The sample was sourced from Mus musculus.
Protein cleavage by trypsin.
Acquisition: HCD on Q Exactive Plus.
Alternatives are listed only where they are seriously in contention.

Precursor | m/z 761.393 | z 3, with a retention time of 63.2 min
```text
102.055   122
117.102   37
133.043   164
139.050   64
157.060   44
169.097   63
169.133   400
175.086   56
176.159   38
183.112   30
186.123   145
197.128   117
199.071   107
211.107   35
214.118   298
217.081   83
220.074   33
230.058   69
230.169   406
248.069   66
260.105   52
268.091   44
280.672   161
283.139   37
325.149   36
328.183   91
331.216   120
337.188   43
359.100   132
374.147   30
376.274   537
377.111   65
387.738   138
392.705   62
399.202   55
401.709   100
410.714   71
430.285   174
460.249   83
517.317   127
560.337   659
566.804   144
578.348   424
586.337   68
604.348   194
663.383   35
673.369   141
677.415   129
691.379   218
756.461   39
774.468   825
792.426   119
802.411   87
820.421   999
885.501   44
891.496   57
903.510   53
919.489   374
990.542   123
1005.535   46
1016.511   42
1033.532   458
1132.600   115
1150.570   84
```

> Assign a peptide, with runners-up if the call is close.
* [TMT6plex]-TVSSSEVNVC[Carbamidomethyl]SEPVW[Oxidation]K[TMT6plex]	good

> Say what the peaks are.
m/z 376.274: y1
m/z 578.348: y2
m/z 677.415: y3
m/z 774.468: y4
m/z 387.738: y4 2+
m/z 903.510: y5
m/z 990.542: y6
m/z 1150.570: y7
m/z 331.216: b1
m/z 430.285: b2
m/z 517.317: b3
m/z 604.348: b4
m/z 691.379: b5
m/z 820.421: b6
m/z 919.489: b7
m/z 1033.532: b8
m/z 1132.600: b9
m/z 560.337: y2-H2O
m/z 756.461: y4-H2O
m/z 885.501: y5-H2O
m/z 586.337: b4-H2O
m/z 673.369: b5-H2O
m/z 802.411: b6-H2O
m/z 1016.511: b8-NH3
m/z 663.383: a5
m/z 792.426: a6
m/z 891.496: a7
m/z 1005.535: a8
m/z 169.133: internal PV-CO
m/z 186.123: internal VN-CO
m/z 197.128: internal PV
m/z 199.071: internal SE-H2O
m/z 214.118: internal VN
m/z 217.081: internal SE
m/z 220.074: internal C[Carbamidomethyl]S-CO
m/z 230.058: internal C[Carbamidomethyl]S-H2O
m/z 248.069: internal C[Carbamidomethyl]S
m/z 260.105: internal VC[Carbamidomethyl]
m/z 359.100: internal C[Carbamidomethyl]SE-H2O
m/z 374.147: internal NVC[Carbamidomethyl]
m/z 377.111: internal C[Carbamidomethyl]SE
m/z 399.202: internal PVW[Oxidation]
m/z 102.055: Imm-E
m/z 133.043: Imm-C(cam)
m/z 230.169: cleaved tag

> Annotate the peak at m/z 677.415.
That's y3 at m/z 677.415, in other words the last 3 residues (VWK), charge 1+.

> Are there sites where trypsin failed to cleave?
None present.

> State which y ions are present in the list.
y1, y2, y3, y4, y5, y6 and y7.

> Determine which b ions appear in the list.
b1, b2, b3, b4, b5, b6, b7, b8 and b9.